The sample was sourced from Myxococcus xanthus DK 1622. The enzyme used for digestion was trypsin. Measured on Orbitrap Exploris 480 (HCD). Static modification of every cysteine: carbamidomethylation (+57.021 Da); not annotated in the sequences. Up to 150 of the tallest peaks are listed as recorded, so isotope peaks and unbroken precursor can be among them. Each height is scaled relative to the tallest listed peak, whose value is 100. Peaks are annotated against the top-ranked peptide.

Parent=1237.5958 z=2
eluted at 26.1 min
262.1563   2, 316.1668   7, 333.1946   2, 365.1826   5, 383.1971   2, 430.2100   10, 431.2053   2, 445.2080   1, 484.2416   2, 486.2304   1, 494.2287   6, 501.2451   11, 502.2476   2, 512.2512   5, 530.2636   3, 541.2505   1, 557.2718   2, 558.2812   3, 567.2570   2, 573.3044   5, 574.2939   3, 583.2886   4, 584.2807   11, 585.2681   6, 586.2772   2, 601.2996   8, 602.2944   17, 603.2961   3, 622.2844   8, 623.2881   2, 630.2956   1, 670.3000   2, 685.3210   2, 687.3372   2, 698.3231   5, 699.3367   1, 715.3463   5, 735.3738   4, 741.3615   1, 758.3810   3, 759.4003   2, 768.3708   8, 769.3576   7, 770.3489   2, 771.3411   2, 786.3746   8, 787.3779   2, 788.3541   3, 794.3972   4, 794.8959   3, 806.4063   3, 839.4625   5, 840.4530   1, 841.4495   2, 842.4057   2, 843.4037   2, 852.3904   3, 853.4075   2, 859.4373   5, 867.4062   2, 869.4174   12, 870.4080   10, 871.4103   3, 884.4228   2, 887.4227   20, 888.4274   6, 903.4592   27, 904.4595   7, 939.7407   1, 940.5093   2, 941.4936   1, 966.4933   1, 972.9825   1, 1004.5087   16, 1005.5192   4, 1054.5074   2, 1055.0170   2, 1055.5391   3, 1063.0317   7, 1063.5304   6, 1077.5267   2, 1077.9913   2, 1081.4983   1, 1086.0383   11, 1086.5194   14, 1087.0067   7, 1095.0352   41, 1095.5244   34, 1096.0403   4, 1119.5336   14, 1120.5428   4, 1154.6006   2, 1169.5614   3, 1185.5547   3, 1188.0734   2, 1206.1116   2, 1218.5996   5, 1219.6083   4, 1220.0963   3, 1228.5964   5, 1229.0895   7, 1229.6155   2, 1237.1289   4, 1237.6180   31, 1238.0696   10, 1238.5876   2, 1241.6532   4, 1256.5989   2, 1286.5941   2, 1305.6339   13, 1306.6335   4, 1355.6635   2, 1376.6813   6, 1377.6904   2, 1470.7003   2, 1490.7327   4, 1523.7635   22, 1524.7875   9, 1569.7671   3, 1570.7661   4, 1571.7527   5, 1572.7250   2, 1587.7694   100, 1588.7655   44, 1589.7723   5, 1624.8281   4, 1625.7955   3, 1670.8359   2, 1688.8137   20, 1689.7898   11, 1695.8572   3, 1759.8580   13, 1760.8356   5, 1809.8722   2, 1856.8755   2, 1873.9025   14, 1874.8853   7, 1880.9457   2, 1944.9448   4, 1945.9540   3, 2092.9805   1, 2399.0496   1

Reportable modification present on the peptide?
Yes, oxidation on M22.

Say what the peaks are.
365.1826 y3 +M[+15.9949]AK, 494.2287 y4 +E, 622.2844 y5 +Q, 735.3738 y6 +L, 806.4063 y7 +A, 903.4592 y8 +P, 1004.5087 y9 +T, 1119.5336 y10 +D, 1218.5996 y11 +V, 1305.6339 y12 +S, 1376.6813 y13 +A, 1490.7327 y14 +N, 1587.7694 y15 +P, 794.3972 y15^2, 1688.8137 y16 +T, 1759.8580 y17 +A, 1873.9025 y18 +N, 1944.9448 y19 +A, 972.9825 y19^2, 1095.0352 y21^2 +PF, 383.1971 b4, 530.2636 b5 +F, 601.2996 b6 +A, 715.3463 b7 +N, 786.3746 b8 +A, 887.4227 b9 +T, 1169.5614 b12 +PNA, 1256.5989 b13 +S, 1355.6635 b14 +V, 1470.7003 b15 +D, 1571.7527 b16 +T, 839.4625 y8-CH4SO, 940.5093 y9-CH4SO, 1055.5391 y10-CH4SO, 1154.6006 y11-CH4SO, 1569.7671 y15-H2O, 1570.7661 y15-NH3, 1624.8281 y16-CH4SO, 1670.8359 y16-H2O, 1695.8572 y17-CH4SO, 1856.8755 y18-NH3, 1880.9457 y19-CH4SO, 1063.0317 y21-CH4SO^2, 1086.0383 y21-H2O^2, 1086.5194 y21-NH3^2, 512.2512 b5-H2O, 583.2886 b6-H2O, 698.3231 b7-NH3, 768.3708 b8-H2O, 769.3576 b8-NH3, 869.4174 b9-H2O, 870.4080 b9-NH3, 1081.4983 b11-NH3, 2092.9805 b21-NH3, 573.3044 a6, 758.3810 a8, 859.4373 a9, 1228.5964 prec-H2O^2, 316.1668 int PFA, 430.2100 int PFAN, 501.2451 int PFANA, 602.2944 int PFANAT, 502.2476 int PFANA 13C, 603.2961 int PFANAT 13C, 623.2881 y5 13C, 787.3779 b8 13C, 794.8959 y15^2 13C, 871.4103 b9-NH3 13C, 888.4274 b9 13C, 904.4595 y8 13C, 1005.5192 y9 13C, 1063.5304 y21-CH4SO^2 13C, 1120.5428 y10 13C, 1219.6083 y11 13C, 1229.0895 prec-H2O^2 13C, 1306.6335 y12 13C, 1377.6904 y13 13C, 1588.7655 y15 13C, 1589.7723 y15 13C2, 1945.9540 y19 13C

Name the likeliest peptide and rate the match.
EGVPFANATPNASVDTPALQEM[+15.9949]AK
Estimated confidence: 99%

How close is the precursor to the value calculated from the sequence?
theoretical_mz=1237.5970; error=-1.0 ppm.